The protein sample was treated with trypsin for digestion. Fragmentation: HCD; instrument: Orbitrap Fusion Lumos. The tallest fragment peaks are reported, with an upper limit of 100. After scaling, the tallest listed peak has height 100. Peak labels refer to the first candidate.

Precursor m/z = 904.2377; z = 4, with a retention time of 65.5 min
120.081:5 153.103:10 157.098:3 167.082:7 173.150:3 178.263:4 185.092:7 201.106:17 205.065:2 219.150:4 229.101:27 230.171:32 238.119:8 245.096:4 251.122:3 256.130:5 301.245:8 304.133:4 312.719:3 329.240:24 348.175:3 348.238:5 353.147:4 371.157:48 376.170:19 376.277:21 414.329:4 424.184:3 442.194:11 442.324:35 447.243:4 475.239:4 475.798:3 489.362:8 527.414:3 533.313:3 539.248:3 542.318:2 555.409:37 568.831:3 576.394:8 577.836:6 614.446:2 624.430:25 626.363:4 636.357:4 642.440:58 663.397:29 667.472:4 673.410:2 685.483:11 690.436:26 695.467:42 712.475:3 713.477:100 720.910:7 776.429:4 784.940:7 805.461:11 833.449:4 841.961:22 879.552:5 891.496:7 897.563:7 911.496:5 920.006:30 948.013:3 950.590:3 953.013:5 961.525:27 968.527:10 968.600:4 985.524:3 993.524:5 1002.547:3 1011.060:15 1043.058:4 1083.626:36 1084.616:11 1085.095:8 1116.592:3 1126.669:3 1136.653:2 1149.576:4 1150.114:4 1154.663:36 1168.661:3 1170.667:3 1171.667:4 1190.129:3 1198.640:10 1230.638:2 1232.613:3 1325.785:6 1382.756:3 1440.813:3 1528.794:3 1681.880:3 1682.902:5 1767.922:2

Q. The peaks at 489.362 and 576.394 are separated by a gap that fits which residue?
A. Delta = 87.032; match: serine (S) (residue mass 87.032).

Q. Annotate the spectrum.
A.
imm(F) 120.081
internal-GV 157.098
internal-PS-H2O 167.082
internal-PS 185.092
internal-PM-CO 201.106
internal-M(+15.99)G 205.065
internal-PM 229.101
intact tag 230.171
internal-SAP-H2O 238.119
internal-SAP 256.130
a1 301.245
internal-VM(+15.99)G 304.133
b1 329.240
internal-PSAD 371.157
internal-PMF 376.170
y1 376.277
a2 414.329
internal-PSADA 442.194
b2 442.324
internal-PMFV 475.239
y2 489.362
a3 527.414
internal-PSADAP 539.248
b3 555.409
y3 576.394
a4 614.446
b4-H2O 624.430
internal-DK(+229.16)Y 636.357
b4 642.440
y7(2+) 663.397
y4-NH3 673.410
a5 685.483
y4 690.436
b5-H2O 695.467
b5 713.477
y8(2+) 720.910
y9-NH3(2+) 776.429
y9(2+) 784.940
y5 805.461
y10-NH3(2+) 833.449
y10(2+) 841.961
b7-H2O 879.552
y11(2+) 891.496
b7 897.563
y12-NH3(2+) 911.496
y12(2+) 920.006
b8-H2O 950.590
y13-CH4SO(2+) 961.525
y6 968.527
b8 968.600
y13(2+) 993.524
y14-CH4SO(2+) 1011.060
y14(2+) 1043.058
b9 1083.626
y15(2+) 1116.592
a10 1126.669
b10-H2O 1136.653
b10 1154.663
y17-CH4SO(2+) 1198.640
y17(2+) 1230.638
y7 1325.785
b12 1382.756
y8 1440.813
y10 1682.902

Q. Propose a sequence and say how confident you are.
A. (+229.16)-VIISAPSADAPMFVM(+15.99)GVNQDK(+229.16)YDNSLK(+229.16)
Confidence: confident

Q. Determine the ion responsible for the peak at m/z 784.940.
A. Assignment for m/z 784.940: y9(2+), i.e. the last 9 residues (QDKYDNSLK), charge 2+.